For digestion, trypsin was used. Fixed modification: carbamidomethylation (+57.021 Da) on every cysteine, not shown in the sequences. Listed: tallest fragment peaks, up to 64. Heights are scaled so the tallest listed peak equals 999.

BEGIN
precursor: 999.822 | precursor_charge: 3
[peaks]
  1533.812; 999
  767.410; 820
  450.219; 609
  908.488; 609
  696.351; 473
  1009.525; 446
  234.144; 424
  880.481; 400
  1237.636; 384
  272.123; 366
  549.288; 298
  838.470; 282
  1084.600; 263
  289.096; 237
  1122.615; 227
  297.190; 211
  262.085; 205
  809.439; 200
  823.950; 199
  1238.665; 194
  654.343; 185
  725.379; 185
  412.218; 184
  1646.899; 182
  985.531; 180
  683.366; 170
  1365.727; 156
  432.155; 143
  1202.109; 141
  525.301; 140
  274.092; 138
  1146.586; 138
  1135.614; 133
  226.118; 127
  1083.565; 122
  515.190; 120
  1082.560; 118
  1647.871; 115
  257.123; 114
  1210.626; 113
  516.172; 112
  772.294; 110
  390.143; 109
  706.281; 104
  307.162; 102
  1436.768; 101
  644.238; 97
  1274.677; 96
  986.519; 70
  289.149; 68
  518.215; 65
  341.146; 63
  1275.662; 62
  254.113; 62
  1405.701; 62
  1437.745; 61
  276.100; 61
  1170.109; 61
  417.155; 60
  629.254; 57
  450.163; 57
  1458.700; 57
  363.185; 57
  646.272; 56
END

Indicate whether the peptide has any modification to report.
Yes, the peptide has oxidation on M8.

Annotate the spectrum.
234.144 is y2 +SK | 363.185 is y3 +E | 450.219 is y4 +S | 549.288 is y5 +V | 696.351 is y6 +F | 809.439 is y7 +L | 880.481 is y8 +A | 1009.525 is y9 +E | 1122.615 is y10 +I | 1237.636 is y11 +D | 1365.727 is y12 +K | 683.366 is y12^2 | 1436.768 is y13 +A | 1533.812 is y14 +P | 767.410 is y14^2 | 1646.899 is y15 +L | 823.950 is y15^2 | 1082.560 is y19^2 | 1146.586 is y20^2 +Q | 1210.626 is y21^2 +Q | 450.163 is b4 | 706.281 is b6 +QQ | 1202.109 is y21-17^2 | 272.123 is b3-18 | 432.155 is b4-18 | 257.123 is QQ internal | 262.085 is TC internal | 276.100 is QM(ox) internal | 289.096 is CQ internal | 297.190 is PAK internal | 390.143 is TCQ internal | 412.218 is PAKD internal | 417.155 is CQQ internal | 525.301 is PAKDI internal | 654.343 is PAKDIE internal

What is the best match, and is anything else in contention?
STTCQQQM(ox)QELLPAKDIEALFVSESK
Probability correct: 99%

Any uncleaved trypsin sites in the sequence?
Number missed: 1, directly after K15.

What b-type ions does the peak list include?
b4 and b6.

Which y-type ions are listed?
y2, y3, y4, y5, y6, y7, y8, y9, y10, y11, y12, y13, y14, y15, y19, y20 and y21.

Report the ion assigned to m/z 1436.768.
That peak, m/z 1436.768, is y13: the last 13 residues (AKDIEALFVSESK), charge 1+.